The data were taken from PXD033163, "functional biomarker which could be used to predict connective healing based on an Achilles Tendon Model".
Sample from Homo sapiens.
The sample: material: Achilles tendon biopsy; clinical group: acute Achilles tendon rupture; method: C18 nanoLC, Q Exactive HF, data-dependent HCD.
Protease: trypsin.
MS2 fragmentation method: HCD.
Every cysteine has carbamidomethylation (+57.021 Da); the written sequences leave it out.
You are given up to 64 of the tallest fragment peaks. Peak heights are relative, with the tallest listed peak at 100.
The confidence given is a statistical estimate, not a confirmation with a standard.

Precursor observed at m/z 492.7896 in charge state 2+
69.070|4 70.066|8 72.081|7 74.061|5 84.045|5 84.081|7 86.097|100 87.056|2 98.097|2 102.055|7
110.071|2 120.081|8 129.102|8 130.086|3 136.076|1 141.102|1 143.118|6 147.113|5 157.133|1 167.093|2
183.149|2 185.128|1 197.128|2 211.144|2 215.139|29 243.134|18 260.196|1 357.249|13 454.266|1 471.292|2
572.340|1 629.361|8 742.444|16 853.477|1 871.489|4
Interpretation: IELGTNPLK, 50%; else LELGTNPLK, 50%
Precursor neutral mass: 983.565 Da
Assigned peaks for the leading candidate: 70.066 -> immonium P; 74.061 -> immonium T; 84.045 -> immonium E-H2O; 84.081 -> immonium K-NH3; 86.097 -> immonium L/I; 87.056 -> immonium N; 102.055 -> immonium E; 129.102 -> y1-H2O; 130.086 -> y1-NH3; 147.113 -> y1; 183.149 -> int. PL-CO; 211.144 -> int. PL; 215.139 -> a2; 243.134 -> b2; 260.196 -> y2; 357.249 -> y3; 454.266 -> y4-NH3; 471.292 -> y4; 572.340 -> y5; 629.361 -> y6; 742.444 -> y7; 853.477 -> y8-H2O; 871.489 -> y8